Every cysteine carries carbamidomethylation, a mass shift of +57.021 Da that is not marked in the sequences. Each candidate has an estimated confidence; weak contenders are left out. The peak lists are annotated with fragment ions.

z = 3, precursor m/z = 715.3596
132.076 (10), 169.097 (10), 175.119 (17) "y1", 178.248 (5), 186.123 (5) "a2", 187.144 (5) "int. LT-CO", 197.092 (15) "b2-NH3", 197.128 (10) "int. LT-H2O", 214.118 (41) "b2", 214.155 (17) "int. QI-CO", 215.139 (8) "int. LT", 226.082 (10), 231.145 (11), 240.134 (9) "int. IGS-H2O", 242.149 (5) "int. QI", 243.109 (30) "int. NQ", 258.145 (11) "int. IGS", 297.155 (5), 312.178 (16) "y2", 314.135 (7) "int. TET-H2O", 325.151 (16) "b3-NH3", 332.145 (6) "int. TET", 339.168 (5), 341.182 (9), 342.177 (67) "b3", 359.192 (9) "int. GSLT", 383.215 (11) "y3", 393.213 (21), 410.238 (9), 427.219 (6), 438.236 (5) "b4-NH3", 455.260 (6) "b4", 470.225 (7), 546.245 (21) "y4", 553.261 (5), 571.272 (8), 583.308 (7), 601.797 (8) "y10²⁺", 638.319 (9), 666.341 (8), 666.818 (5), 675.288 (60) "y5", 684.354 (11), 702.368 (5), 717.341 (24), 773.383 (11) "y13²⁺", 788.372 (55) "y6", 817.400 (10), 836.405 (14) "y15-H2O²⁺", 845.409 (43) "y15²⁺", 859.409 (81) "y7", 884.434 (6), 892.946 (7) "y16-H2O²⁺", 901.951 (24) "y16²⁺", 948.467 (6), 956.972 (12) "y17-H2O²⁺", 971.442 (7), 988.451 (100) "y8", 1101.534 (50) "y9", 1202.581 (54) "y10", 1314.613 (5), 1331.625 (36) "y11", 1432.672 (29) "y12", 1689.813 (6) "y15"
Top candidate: VNQIGSLTETLEAIEM(diox)AHR
ID confidence: very likely, 90%
Modifications: dioxidation on M16
Molecular formula: C89H150N26O33S
Precursor error: -0.4 ppm
Backbone bonds with an ion: 16 of 18
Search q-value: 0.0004
Precursor neutral mass: 2143.057 Da

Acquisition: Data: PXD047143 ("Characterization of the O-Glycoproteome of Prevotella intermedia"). Species sampled: Prevotella intermedia ATCC 25611 = DSM 20706. The peptides result from digestion with trypsin. What were the spectra measured on? Orbitrap Fusion Lumos.